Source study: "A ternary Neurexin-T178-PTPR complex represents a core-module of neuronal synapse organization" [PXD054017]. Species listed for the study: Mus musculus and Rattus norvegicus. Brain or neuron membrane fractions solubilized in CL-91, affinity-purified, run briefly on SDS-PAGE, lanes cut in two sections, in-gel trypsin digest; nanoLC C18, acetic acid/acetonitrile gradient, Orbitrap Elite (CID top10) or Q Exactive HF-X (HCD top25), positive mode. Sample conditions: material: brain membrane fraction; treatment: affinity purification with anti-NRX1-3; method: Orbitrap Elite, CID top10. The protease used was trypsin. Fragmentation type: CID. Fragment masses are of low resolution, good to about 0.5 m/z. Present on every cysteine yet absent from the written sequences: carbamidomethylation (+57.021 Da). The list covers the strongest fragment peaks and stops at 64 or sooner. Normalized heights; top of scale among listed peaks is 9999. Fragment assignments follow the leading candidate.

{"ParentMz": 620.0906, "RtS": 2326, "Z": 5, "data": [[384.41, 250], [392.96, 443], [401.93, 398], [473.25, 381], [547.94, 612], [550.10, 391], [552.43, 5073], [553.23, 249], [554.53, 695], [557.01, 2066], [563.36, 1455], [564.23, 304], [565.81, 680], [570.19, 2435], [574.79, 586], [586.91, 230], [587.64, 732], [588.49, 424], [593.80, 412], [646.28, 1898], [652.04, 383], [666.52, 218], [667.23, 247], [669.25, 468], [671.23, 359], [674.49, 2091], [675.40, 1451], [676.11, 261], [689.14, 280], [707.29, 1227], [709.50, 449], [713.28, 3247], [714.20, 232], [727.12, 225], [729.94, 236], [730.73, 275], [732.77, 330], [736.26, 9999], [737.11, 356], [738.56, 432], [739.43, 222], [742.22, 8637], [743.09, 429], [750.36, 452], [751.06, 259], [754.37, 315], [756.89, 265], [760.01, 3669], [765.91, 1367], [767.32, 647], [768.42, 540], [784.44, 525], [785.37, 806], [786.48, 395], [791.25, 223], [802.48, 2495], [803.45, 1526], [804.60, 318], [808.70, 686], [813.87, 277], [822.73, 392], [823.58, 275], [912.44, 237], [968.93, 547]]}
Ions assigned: 674.49 y7 | 802.48 y8 +Q | 570.19 y16 3+ | 646.28 b16 3+ | 713.28 b18 3+ +SN | 742.22 b19 3+ +S | 765.91 b20 3+ +A | 785.37 y8-NH3 | 786.48 y8-NH3 isotope | 803.45 y8 isotope
Sequence: NRDEGSYHVDESRNYISNSAQSNGAVVK (90%)
Modifications: none
Precursor mass error: -4.1 ppm
Precursor neutral mass: 3095.417 Da